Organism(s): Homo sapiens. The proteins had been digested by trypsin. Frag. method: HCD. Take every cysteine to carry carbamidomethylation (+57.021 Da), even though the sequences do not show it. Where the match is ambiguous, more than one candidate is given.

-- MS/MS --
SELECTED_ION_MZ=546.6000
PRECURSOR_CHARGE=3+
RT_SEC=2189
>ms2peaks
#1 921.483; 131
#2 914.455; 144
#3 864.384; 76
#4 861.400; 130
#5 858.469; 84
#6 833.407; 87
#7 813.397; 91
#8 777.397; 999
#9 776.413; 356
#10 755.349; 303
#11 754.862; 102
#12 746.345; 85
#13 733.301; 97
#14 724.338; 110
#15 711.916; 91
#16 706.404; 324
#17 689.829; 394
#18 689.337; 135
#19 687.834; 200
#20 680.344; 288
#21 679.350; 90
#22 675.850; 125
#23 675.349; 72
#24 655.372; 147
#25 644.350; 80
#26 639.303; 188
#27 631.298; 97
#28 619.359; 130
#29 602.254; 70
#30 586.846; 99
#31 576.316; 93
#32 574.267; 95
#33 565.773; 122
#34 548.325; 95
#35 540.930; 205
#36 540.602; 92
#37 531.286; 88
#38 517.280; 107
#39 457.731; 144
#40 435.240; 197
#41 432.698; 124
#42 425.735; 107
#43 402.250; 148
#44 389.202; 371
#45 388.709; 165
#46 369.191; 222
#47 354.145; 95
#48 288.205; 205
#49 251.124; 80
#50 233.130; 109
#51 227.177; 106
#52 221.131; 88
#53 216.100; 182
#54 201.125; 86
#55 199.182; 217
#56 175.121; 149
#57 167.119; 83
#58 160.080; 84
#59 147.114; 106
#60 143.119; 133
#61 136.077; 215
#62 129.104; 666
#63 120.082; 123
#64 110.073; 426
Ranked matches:
#1 KMTFSEHPYN[Deamidated]NLR, good, 95%
Modifications: deamidation on N10; Elemental formula: C72H108N20O22S; Precursor error: +6.9 ppm; Share of listed intensity explained: 47%; Backbone bonds with an ion: 11 of 12; Precursor neutral mass: 1636.778 Da
Ion assignments: 110.073 (Imm-H) | 120.082 (Imm-F) | 136.077 (Imm-Y) | 175.121 (y_1) | 288.205 (y_2) | 354.145 (internal SEH) | 389.202 (y_6++) | 402.250 (y_3) | 457.731 (y_7++) | 517.280 (y_4) | 540.602 (precursor-H2O+++) | 540.930 (precursor-NH3+++) | 565.773 (y_9++) | 639.303 (y_10++) | 680.344 (y_5) | 689.829 (y_11++) | 724.338 (b_6) | 746.345 (y_12-H2O++) | 755.349 (y_12++) | 777.397 (y_6) | 833.407 (a_7) | 861.400 (b_7) | 914.455 (y_7)